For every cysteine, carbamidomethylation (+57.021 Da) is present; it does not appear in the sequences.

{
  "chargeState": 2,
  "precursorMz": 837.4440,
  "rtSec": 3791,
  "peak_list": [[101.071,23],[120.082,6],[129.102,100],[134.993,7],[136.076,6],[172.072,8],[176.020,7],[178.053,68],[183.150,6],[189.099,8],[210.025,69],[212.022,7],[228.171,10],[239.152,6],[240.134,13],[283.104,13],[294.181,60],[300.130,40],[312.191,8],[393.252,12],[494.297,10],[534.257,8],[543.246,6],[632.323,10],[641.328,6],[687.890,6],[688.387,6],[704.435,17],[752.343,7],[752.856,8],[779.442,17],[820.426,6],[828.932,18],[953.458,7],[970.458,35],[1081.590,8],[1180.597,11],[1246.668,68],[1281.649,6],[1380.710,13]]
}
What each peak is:
- 294.181: y_2+ +KF
- 393.252: y_3+ +V
- 494.297: y_4+ +T
- 704.435: y_6+ +PI
- 1246.668: y_12+
- 687.890: y_13++ +K
- 172.072: b_2+ +NG
- 300.130: b_3+ +Q
- 970.458: b_10+
- 534.257: b_11++ +P
- 1180.597: b_12+ +I
- 1281.649: b_13+ +T
- 641.328: b_13++
- 1380.710: b_14+ +V
- 283.104: b_3-NH3+
- 632.323: b_13-H2O++
- 828.932: precursor-NH3++
- 228.171: internal VK
- 312.191: internal PIT
- 101.071: immonium Q
- 120.082: immonium F
- 688.387: y_13++ iso1
Best candidate: NGQKPSGATEPITVKF (0.99)
PTMs: none
Bond coverage: 8 of 15
Protein: ELAV-like protein 4 (ELAVL4, P26378)
Residues: 199-214
Organism: Homo sapiens
Observed mass: 1672.873 Da

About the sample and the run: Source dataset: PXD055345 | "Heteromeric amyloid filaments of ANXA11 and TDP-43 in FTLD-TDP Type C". The specimen is from Homo sapiens. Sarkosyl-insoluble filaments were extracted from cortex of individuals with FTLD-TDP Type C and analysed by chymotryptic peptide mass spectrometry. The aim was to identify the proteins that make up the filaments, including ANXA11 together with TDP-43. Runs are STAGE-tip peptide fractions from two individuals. Conditions of this sample: material: prefrontal cortex, sarkosyl-insoluble filament extract; clinical group: FTLD-TDP type C; extract: sarkosyl-insoluble, chymotrypsin digest; fraction: 3. Enzymatic digestion was performed using chymotrypsin. Acquisition: HCD on Q Exactive Plus.